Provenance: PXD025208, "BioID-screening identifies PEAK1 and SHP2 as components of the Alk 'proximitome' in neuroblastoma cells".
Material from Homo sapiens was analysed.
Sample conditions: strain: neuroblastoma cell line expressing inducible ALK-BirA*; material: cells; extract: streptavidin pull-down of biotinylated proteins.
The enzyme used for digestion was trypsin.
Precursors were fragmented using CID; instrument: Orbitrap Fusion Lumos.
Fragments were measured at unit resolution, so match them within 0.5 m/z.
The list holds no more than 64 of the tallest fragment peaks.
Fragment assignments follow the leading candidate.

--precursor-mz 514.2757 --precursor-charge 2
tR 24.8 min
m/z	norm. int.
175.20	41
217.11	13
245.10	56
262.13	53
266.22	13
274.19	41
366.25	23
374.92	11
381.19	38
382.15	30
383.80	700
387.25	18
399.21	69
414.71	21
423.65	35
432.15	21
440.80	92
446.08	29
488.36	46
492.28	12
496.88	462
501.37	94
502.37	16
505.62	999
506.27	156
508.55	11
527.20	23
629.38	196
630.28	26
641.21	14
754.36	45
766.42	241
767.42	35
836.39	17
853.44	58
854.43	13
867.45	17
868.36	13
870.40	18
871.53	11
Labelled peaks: y(1) 175.20, b(2)-NH3 245.10, b(2) 262.13, y(2) 274.19, b(3)-H2O 381.19, y(6)(2+) 383.80, y(3) 387.25, b(3) 399.21, y(7)(2+) 440.80, y(4) 501.37, y(4) 13C 502.37, precursor-H2O(2+) 505.62, b(4) 527.20, y(5) 629.38, y(5) 13C 630.28, b(6) 754.36, y(6) 766.42, y(6) 13C 767.42, b(7) 853.44, b(7) 13C 854.43
Peptide call: FNHQNIVR
Confidence: 99%
Chemical formula: C45H70N16O12
Monoisotopic mass: 1026.5359 Da
Share of listed intensity explained: 75%
Bonds covered: 7 of 7
Protein's organism: Homo sapiens
Observed mass: 1026.537 Da
Order not shown by the fragments: none